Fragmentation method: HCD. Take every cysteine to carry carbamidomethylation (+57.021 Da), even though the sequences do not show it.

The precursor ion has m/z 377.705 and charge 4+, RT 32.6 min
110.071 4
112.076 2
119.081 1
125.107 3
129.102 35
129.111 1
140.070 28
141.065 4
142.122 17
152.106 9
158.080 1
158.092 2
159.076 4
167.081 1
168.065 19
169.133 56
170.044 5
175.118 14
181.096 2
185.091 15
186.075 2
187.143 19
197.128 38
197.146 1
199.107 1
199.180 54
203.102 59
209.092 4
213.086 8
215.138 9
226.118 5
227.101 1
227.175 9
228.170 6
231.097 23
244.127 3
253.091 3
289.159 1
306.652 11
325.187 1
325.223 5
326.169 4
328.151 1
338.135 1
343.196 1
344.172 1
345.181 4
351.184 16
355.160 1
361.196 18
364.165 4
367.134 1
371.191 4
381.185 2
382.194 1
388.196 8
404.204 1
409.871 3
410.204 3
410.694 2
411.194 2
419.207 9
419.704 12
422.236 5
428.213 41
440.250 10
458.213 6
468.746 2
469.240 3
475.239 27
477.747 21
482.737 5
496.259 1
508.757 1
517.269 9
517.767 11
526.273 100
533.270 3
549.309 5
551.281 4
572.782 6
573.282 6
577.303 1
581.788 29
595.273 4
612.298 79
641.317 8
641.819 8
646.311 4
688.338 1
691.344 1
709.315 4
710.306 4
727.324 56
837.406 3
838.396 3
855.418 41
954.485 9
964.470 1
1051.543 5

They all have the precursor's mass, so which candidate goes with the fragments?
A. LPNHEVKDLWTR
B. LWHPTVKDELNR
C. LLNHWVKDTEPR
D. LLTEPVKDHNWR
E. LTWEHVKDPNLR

(D)

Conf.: firm
Marked peaks:
* 110.071 = H immonium
* 129.111 = R immonium
* 158.092 = y1-NH3
* 169.133 = int. PV-CO
* 175.118 = y1
* 187.143 = int. LT-CO
* 197.128 = int. PV
* 199.107 = int. EP-CO
* 199.180 = a2
* 203.102 = int. TE-CO
* 209.092 = int. EP-H2O
* 213.086 = int. TE-H2O
* 215.138 = int. LT
* 227.101 = int. EP
* 227.175 = b2
* 228.170 = int. VK
* 231.097 = int. TE
* 244.127 = int. KD
* 253.091 = int. DH
* 306.652 = y4^2
* 325.223 = int. PVK
* 326.169 = int. EPV
* 328.151 = int. TEP
* 343.196 = int. VKD
* 344.172 = y2-NH3
* 351.184 = y8^3
* 355.160 = y5-H2O^2
* 361.196 = y2
* 364.165 = y5^2
* 367.134 = int. DHN
* 381.185 = int. KDH
* 419.207 = y6-H2O^2
* 419.704 = y6-NH3^2
* 428.213 = y6^2
* 440.250 = int. PVKD
* 458.213 = y3-NH3
* 468.746 = y7-H2O^2
* 475.239 = y3
* 477.747 = y7^2
* 517.269 = y8-H2O^2
* 517.767 = y8-H2O^2+i
* 526.273 = y8^2
* 577.303 = int. PVKDH
* 581.788 = y9-H2O^2
* 595.273 = y4-NH3
* 612.298 = y4
* 641.317 = y10^2
* 641.819 = y10^2+i
* 691.344 = int. PVKDHN
* 709.315 = y5-H2O
* 727.324 = y5
* 837.406 = y6-H2O
* 838.396 = y6-NH3
* 855.418 = y6
* 954.485 = y7
* 1051.543 = y8